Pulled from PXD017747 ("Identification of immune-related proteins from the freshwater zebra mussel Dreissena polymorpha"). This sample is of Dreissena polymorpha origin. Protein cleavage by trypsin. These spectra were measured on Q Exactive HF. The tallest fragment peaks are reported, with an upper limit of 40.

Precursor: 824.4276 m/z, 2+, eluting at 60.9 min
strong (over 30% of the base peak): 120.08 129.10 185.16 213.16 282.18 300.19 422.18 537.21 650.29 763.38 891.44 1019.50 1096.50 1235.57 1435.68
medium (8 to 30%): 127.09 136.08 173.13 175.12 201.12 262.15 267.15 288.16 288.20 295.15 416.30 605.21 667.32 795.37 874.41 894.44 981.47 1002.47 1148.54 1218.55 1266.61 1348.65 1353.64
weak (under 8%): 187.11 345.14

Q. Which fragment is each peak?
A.
1235.57: y10
185.16: a2
422.18: y3
537.21: y4
1435.68: y12
213.16: b2
763.38: y6
650.29: y5
1019.50: y8
282.18: b3-H2O
891.44: y7
300.19: b3
175.12: y1
173.13: SL-CO internal
1148.54: y9
1002.47: y8-NH3
201.12: SL internal
1348.65: y11
874.41: y7-NH3
1218.55: y10-NH3
262.15: y2
288.16: SLS internal
187.11: VS internal
345.14: SEQ internal

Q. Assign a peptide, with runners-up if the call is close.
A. LVSLSEQQLIDC[+57.0215]SR
Est. probability: 90%

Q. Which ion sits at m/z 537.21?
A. Identity of m/z 537.21: y4 - the last 4 residues (DCSR), charge 1+.